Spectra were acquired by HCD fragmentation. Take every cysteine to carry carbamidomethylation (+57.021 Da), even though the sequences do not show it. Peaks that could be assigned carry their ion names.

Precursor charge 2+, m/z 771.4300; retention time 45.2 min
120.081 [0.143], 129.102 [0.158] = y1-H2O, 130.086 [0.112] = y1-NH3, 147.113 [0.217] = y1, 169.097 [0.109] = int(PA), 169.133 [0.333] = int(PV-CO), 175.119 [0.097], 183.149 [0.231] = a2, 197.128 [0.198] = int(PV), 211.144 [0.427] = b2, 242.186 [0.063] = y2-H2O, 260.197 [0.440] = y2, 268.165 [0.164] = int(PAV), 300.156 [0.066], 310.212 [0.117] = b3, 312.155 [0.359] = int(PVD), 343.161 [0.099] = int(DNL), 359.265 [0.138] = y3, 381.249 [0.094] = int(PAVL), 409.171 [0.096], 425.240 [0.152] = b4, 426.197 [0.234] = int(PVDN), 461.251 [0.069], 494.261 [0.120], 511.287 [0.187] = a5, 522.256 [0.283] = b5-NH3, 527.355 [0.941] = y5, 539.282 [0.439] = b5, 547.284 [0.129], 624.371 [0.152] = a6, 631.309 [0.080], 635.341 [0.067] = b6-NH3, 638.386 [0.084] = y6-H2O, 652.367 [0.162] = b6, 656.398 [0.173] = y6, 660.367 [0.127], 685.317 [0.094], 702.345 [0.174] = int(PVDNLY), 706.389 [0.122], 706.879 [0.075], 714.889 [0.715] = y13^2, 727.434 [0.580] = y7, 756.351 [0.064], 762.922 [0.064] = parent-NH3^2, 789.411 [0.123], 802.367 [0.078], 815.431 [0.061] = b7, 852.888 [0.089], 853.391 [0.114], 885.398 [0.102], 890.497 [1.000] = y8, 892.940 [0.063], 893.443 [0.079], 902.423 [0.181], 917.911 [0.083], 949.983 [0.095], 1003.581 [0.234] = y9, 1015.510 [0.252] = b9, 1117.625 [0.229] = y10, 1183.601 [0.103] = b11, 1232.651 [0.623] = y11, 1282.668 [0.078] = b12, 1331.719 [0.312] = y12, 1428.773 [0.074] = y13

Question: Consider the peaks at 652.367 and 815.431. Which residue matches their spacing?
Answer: The two peaks differ by 163.064; this matches tyrosine (Y), residue mass 163.063.

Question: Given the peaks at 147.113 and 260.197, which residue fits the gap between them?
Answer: Peak-to-peak difference 113.084; matches leucine or isoleucine (L/I), residue mass 113.084.

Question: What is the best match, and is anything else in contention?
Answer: IPVDNLYAEPAVLK
Conf.: 0.99
Alternative assignments: -